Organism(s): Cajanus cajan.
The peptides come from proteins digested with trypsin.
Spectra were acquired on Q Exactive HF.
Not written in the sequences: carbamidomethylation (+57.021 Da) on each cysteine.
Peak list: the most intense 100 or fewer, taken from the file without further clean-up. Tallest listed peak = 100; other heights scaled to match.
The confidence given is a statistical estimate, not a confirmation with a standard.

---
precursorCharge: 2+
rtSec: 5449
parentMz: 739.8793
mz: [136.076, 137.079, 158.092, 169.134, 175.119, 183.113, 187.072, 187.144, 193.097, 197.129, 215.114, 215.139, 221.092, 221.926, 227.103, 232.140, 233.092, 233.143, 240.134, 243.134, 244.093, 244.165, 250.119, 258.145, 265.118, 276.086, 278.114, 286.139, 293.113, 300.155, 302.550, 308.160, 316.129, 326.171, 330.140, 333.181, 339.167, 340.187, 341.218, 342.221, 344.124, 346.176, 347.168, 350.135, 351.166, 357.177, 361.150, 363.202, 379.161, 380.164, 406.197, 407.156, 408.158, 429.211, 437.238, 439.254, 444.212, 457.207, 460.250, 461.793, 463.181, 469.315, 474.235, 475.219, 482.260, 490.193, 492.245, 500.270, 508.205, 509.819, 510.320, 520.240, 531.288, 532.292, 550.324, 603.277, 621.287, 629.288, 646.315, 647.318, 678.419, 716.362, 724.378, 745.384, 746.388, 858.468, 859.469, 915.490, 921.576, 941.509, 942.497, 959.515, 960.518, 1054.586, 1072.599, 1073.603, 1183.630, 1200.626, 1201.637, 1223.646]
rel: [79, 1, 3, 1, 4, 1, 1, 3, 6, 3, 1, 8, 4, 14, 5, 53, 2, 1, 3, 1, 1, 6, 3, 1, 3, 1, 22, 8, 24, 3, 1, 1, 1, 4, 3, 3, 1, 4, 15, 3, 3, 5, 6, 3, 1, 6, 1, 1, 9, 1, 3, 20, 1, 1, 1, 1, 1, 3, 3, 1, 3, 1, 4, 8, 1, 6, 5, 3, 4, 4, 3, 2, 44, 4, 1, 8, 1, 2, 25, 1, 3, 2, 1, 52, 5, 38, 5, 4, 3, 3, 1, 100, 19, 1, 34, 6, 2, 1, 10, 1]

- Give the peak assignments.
  y1+: 175.12
y2+: 232.14
y3+: 347.17
y4+: 460.25
y5+: 531.29
y6+: 646.32
y7+: 745.38
y8+: 858.47
y9+: 959.52
y10+: 1072.60
y11+: 1201.64
b3+: 278.11
b4+: 407.16
b5+: 520.24
b6+: 621.29
y1-NH3+: 158.09
y2-NH3+: 215.11
y3-NH3+: 330.14
y6-NH3+: 629.29
y9-H2O+: 941.51
y9-NH3+: 942.50
y10-H2O+: 1054.59
y11-H2O+: 1183.63
b6-H2O+: 603.28
b7-H2O+: 716.36
a3+: 250.12
a4+: 379.16
a5+: 492.25
DA internal: 187.07
IT-CO internal: 187.14
GY-CO internal: 193.10
IT-H2O internal: 197.13
IT internal: 215.14
GY internal: 221.09
EI internal: 243.13
YE-CO internal: 265.12
YE internal: 293.11
DAL internal: 300.16
GYE internal: 350.14
YEI internal: 406.20
Y immonium: 136.08
Y immonium iso1: 137.08
y2+ iso1: 233.14
a4+ iso1: 380.16
b4+ iso1: 408.16
y5+ iso1: 532.29
y6+ iso1: 647.32
y7+ iso1: 746.39
y8+ iso1: 859.47
y9+ iso1: 960.52
y10+ iso1: 1073.60

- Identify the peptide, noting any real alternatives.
  GGYEITIVDALDGR (99%)
Likely interfering peptide: DGIAVEKPIYNHVTGLLDPPELIKPPK, 4+, precursor 739.17. Ions: y2+ 244.17, b3+ 286.14, y3+ 341.22, b4+ 357.18, y4+ 469.32, y8+ 921.58, b11+ 1200.63